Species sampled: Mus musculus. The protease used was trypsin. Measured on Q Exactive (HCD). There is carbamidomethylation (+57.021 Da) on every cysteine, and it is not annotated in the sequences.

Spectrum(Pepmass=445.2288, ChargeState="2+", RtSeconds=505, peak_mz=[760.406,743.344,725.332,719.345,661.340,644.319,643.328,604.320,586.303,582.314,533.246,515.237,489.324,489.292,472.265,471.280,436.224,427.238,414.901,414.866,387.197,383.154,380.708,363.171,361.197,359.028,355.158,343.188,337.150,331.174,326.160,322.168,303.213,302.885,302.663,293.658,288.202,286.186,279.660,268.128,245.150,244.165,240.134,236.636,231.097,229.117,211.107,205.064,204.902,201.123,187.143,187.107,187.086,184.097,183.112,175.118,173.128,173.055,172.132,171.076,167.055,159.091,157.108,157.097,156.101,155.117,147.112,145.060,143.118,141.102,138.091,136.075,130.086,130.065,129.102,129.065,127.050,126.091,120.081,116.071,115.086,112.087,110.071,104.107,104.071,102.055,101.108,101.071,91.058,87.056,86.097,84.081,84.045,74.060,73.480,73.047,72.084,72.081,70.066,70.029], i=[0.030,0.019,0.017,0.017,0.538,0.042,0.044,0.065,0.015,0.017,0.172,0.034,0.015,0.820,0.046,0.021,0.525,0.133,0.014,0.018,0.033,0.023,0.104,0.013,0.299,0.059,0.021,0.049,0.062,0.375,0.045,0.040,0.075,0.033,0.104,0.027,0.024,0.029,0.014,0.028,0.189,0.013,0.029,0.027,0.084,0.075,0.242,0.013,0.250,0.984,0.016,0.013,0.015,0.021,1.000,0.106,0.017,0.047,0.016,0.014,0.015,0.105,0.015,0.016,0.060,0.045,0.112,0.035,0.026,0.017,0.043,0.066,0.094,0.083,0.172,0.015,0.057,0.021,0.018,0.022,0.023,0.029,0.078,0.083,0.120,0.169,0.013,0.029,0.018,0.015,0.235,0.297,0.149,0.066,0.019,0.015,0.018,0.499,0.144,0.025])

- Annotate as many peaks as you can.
  y1 +K at 147.112; y2 +R at 303.213; y3 +W at 489.292; y4 +D at 604.320; y4++ at 302.663; y5 +G at 661.340; y5++ at 331.174; y6 +V at 760.406; y6++ at 380.708; b2 +EV at 229.117; b6 at 743.344; y1-H2O at 129.102; y1-NH3 at 130.086; y2-NH3 at 286.186; y3-H2O at 471.280; y3-NH3 at 472.265; y4-H2O at 586.303; y4-H2O++ at 293.658; y5-H2O at 643.328; y5-NH3 at 644.319; y5-H2O++ at 322.168; b2-H2O at 211.107; b3-H2O at 268.128; b4-H2O at 383.154; b6-H2O at 725.332; b6-H2O++ at 363.171; a1 at 102.055; a2 at 201.123; prec-H2O++ at 436.224; internal-GD-CO at 145.060; internal-VG at 157.097; internal-GD at 173.055; internal-WR at 343.188; internal-GDWR at 515.237; Imm-V at 72.081; Imm-E-H2O at 84.045; Imm-K-NH3 at 84.081; Imm-K at 101.108; Imm-R-NH3 at 112.087; Imm-W at 159.091

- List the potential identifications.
  1. EVGDWRK - very strong

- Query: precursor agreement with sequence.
  The mass error is -2.6 ppm, as the calculated m/z is 445.2300.

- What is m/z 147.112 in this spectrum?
  The m/z 147.112 peak is y1, meaning the last residue (K), charge 1+.

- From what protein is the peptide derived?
  Troponin I, cardiac muscle (Tnni3, P48787), residues 188 to 194 (not unique: other genes encoding it, 2).